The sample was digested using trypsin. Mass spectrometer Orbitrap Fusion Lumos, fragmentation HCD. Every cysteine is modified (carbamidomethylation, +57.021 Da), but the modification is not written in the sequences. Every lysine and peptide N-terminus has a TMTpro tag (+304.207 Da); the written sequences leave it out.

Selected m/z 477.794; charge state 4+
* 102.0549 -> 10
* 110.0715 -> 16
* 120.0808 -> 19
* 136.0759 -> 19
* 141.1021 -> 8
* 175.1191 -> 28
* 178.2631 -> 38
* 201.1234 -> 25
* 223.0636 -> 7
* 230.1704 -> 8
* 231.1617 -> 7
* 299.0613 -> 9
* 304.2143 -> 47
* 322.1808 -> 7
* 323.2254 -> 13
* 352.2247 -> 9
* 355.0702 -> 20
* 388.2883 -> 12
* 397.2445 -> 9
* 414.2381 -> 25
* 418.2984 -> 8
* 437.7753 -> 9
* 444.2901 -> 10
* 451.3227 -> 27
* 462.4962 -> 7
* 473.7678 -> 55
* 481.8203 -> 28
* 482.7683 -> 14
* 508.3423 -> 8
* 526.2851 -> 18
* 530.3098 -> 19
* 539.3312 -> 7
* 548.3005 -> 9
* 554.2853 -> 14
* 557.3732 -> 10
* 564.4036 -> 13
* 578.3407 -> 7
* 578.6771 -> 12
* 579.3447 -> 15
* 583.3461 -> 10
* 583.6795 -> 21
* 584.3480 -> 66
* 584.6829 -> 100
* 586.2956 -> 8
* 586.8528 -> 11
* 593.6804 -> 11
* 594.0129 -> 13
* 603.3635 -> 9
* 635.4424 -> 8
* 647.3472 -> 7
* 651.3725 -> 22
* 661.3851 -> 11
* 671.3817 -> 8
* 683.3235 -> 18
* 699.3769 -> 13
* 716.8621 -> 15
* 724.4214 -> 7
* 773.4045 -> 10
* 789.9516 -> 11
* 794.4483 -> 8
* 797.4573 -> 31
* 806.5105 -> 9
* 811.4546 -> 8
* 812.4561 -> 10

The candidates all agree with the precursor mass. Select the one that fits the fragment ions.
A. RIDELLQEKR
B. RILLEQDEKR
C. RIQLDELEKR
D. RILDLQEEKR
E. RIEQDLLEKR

Answer E: RIEQDLLEKR.

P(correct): 99%
Identified fragments: 473.7678: b_5++, 304.2143: y_2++, 175.1191: y_1, 481.8203: y_5++, 651.3725: b_8++, 530.3098: b_6++, 586.8528: b_7++, 557.3732: b_2-NH3, 102.0549: imm E, 352.2247: b_3++, 603.3635: y_7++, 724.4214: y_9++, 539.3312: y_6++, 231.1617: b_1++, 578.3407: b_7-NH3++